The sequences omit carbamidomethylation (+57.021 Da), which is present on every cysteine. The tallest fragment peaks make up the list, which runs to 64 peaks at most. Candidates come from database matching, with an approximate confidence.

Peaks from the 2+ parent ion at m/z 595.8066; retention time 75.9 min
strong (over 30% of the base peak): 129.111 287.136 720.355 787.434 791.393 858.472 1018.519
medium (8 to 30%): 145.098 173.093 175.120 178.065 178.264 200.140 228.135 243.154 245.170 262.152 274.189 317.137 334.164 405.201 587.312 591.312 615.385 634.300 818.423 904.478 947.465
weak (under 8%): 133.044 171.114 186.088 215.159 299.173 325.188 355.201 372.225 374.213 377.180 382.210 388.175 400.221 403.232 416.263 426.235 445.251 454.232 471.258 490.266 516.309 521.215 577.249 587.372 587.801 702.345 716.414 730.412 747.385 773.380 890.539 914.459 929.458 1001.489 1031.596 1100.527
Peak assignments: 175.120: y1 +R; 262.152: y2 +S; 377.180: y3 +D; 490.266: y4 +L; 591.312: y5 +T; 720.355: y6 +E; 791.393: y7 +A; 904.478: y8 +L; 1018.519: y9 +N; 173.093: b2 +TA; 287.136: b3 +N; 400.221: b4 +L; 471.258: b5 +A; 929.458: b9; 702.345: y6-H2O; 773.380: y7-H2O; 1001.489: y9-NH3; 382.210: b4-H2O; 454.232: b5-NH3; 145.098: a2; 372.225: a4; 186.088: internal-AN; 200.140: internal-NL-CO; 228.135: internal-NL; 299.173: internal-ANL
Peptide matches:
#1 TANLAETLDSR (confidence 99%)
Modifications: none; Chemical formula: C48H83N15O20; Theoretical neutral mass: 1189.5939 Da; Mass error: +4.0 ppm; Bond coverage: 9 of 10; Protein: Hypothetical conserved protein (RHE_CH02340, Q2K7R6); Order taken from the database: T1-A2

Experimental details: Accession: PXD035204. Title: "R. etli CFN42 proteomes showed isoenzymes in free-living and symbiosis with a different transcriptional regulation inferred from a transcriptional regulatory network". The sample derives from Rhizobium etli CFN 42. Recorded for this sample: strain: CFN42; material: bacteroids from root nodules; setting: symbiosis with Phaseolus vulgaris; time: 18 days post-inoculation. The sample was digested using trypsin. The instrument was LTQ, and the fragmentation method was HCD.